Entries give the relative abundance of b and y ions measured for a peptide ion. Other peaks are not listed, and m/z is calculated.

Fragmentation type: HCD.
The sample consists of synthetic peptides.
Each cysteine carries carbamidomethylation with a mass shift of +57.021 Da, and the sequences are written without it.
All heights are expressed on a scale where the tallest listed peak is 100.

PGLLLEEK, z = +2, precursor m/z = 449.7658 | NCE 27
  147.11 14 [y1]
  155.08 37 [b2]
  268.17 34 [b3]
  276.16 28 [y2]
  381.25 17 [b4]
  405.20 12 [y3]
  494.33 9 [b5]
  518.28 29 [y4]
  623.38 11 [b6]
  631.37 39 [y5]
  744.45 30 [y6]
  752.42 4 [b7]
  801.47 100 [y7]

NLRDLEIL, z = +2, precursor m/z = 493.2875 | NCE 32
  132.10 18 [y1]
  245.19 8 [y2]
  371.20 1 [b6++]
  384.24 1 [b3]
  499.26 4 [b4]
  612.35 8 [b5]
  741.39 100 [b6]
  758.44 3 [y6]
  854.47 19 [b7]

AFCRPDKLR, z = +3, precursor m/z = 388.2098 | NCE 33
  175.12 32 [y1]
  219.11 3 [b2]
  288.20 4 [y2]
  314.69 2 [y5++]
  392.74 8 [y6++]
  416.30 25 [y3]
  472.76 100 [y7++]
  531.32 2 [y4]
  546.29 51 [y8++]
  628.38 20 [y5]

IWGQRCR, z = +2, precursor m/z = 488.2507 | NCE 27
  175.12 40 [y1]
  300.17 75 [b2]
  335.15 32 [y2]
  338.67 27 [y5++]
  431.71 100 [y6++]
  676.33 55 [y5]
  801.38 25 [b6]
  862.41 15 [y6]

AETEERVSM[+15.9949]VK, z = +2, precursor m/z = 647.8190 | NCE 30
  147.11 53 [y1]
  201.09 47 [b2]
  246.18 31 [y2]
  302.13 11 [b3]
  393.22 8 [y3]
  431.18 6 [b4]
  432.73 22 [y7++]
  451.71 6 [b8++]
  480.25 17 [y4]
  497.26 6 [y8++]
  525.23 11 [b9++]
  547.78 100 [y9++]
  579.32 8 [y5]
  612.30 22 [y10++]
  716.32 14 [b6]
  735.42 11 [y6]
  815.39 17 [b7]
  864.46 14 [y7]
  902.42 17 [b8]
  993.50 11 [y8]
  1049.46 42 [b9]
  1094.55 28 [y9]
  1148.53 44 [b10]

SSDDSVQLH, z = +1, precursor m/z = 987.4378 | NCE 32
  156.08 100 [y1]
  269.16 62 [y2]
  397.22 37 [y3]
  405.13 30 [b4]
  492.16 38 [b5]
  496.29 8 [y4]
  583.32 18 [y5]
  591.23 22 [b6]
  698.35 12 [y6]
  719.28 24 [b7]
  832.37 21 [b8]

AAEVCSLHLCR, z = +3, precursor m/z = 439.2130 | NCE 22
  143.08 25 [b2]
  272.12 6 [b3]
  293.15 2 [y4++]
  335.15 3 [y2]
  349.69 2 [y5++]
  393.21 10 [y6++]
  448.23 4 [y3]
  473.22 35 [y7++]
  522.76 46 [y8++]
  585.29 8 [y4]
  587.28 100 [y9++]
  622.80 32 [y10++]
  698.38 2 [y5]
  785.41 5 [y6]
  945.44 4 [y7]

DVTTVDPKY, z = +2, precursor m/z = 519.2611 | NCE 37
  182.08 3 [y1]
  215.10 26 [b2]
  310.18 23 [y2]
  316.15 8 [b3]
  407.23 100 [y3]
  417.20 5 [b4]
  522.26 8 [y4]
  621.32 5 [y5]
  722.37 6 [y6]
  823.42 12 [y7]